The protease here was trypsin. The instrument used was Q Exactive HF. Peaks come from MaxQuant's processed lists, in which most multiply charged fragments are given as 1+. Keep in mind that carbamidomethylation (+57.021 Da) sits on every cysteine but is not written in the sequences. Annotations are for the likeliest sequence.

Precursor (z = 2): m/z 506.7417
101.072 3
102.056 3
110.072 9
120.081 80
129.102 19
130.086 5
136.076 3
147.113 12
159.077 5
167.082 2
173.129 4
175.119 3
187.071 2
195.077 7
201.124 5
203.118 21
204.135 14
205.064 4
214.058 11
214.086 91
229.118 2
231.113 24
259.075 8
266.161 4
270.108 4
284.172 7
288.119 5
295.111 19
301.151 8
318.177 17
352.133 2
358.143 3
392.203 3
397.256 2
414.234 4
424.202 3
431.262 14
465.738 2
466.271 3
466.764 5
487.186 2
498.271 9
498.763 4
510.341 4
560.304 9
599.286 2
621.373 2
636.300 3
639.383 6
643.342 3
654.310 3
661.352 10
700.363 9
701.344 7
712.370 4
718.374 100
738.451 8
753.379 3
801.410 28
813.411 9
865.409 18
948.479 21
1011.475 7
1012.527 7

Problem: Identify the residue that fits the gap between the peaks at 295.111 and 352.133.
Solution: Spacing 57.022 -> glycine (G), residue mass 57.021.

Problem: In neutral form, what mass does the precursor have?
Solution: 1011.469 Da, found by subtracting 1.00728 from the m/z and multiplying the difference by 2.

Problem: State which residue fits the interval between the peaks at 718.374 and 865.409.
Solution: The interval measures 147.035 and matches methionine (M) with oxidation, residue mass 147.035.

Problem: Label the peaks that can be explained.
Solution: 718.374 y7 | 120.081 immonium F | 801.410 y8-64 | 231.113 b2-64 | 129.102 y1-18 | 295.111 b2 | 865.409 y8 | 318.177 y3 | 431.262 y4 | 204.135 y2 | 147.113 y1 | 661.352 y6 | 700.363 y7-18 | 560.304 y5 | 301.151 y3-17 | 701.344 y7-17 | 159.077 int(GT) | 288.119 int(GTE) | 130.086 y1-17 | 270.108 int(GTE-18) | 414.234 y4-17 | 205.064 int(M(ox)G) | 102.056 immonium E | 643.342 y6-18 | 424.202 y8-18^2 | 352.133 b3

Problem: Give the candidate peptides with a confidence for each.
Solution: FM(ox)GTELNGK, probability 99%